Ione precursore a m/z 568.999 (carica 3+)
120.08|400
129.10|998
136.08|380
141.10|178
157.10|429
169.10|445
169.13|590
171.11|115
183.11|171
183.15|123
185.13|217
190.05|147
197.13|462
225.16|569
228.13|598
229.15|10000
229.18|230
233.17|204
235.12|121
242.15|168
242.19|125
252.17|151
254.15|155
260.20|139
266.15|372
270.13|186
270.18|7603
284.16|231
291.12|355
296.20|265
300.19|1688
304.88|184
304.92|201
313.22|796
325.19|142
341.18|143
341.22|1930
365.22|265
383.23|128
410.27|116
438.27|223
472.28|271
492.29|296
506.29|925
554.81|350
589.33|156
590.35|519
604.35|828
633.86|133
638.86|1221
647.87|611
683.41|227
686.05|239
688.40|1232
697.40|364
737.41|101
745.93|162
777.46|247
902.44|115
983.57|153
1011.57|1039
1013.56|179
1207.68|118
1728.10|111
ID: VPVDRPIPHPVSVPVP
Probability: 0.99
Not ruled out: -
Mods: none
Elemental formula: C80H129N21O20
Bond coverage: 9 of 15
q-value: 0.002
Organism: Hermetia illucens
Measured neutral mass: 1703.975 Da
Order taken from the database: V1-P2, D4-I7, P8-H9, V15-P16
Fragment ions:
120.08|400 "?"
129.10|998 "?"
136.08|380 "?"
141.10|178 "?"
157.10|429 "?"
169.10|445 "?"
169.13|590 "a2"
171.11|115 "?"
183.11|171 "?"
183.15|123 "?"
185.13|217 "?"
190.05|147 "?"
197.13|462 "b2"
225.16|569 "?"
228.13|598 "?"
229.15|10000 "?"
229.18|230 "?"
233.17|204 "?"
235.12|121 "?"
242.15|168 "?"
242.19|125 "?"
252.17|151 "?"
254.15|155 "?"
260.20|139 "?"
266.15|372 "internal PVS-H2O"
270.13|186 "?"
270.18|7603 "?"
284.16|231 "internal PVS"
291.12|355 "?"
296.20|265 "b3"
300.19|1688 "?"
304.88|184 "?"
304.92|201 "?"
313.22|796 "?"
325.19|142 "?"
341.18|143 "?"
341.22|1930 "?"
365.22|265 "?"
383.23|128 "internal PVSV"
410.27|116 "?"
438.27|223 "?"
472.28|271 "?"
492.29|296 "?"
506.29|925 "b9 2+"
554.81|350 "b10 2+"
589.33|156 "?"
590.35|519 "?"
604.35|828 "b11 2+"
633.86|133 "?"
638.86|1221 "b12-H2O 2+"
647.87|611 "b12 2+"
683.41|227 "?"
686.05|239 "?"
688.40|1232 "b13-H2O 2+"
697.40|364 "b13 2+"
737.41|101 "b14-NH3 2+"
745.93|162 "b14 2+"
777.46|247 "b7"
902.44|115 "?"
983.57|153 "?"
1011.57|1039 "b9"
1013.56|179 "?"
1207.68|118 "b11"
1728.10|111 "?"

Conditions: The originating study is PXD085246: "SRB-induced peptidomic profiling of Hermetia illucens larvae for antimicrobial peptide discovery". Taxon: Hermetia illucens. Whole larvae collected 24 h after injection were ground in liquid nitrogen and lysed in 8 M urea with protease inhibitor, sonicated and centrifuged; peptides were collected by ultrafiltration and analysed by EASY-nLC 1200 nanoLC-MS/MS on a Q Exactive HF-X. Recorded for this sample: material: whole larvae; time: fifth-instar larvae, 24 h after challenge; treatment: untreated control; extract: 8 M urea lysate, ultrafiltration filtrate (peptides). Prep note: protease digestion skipped. Run on Q Exactive HF-X, fragmented with HCD.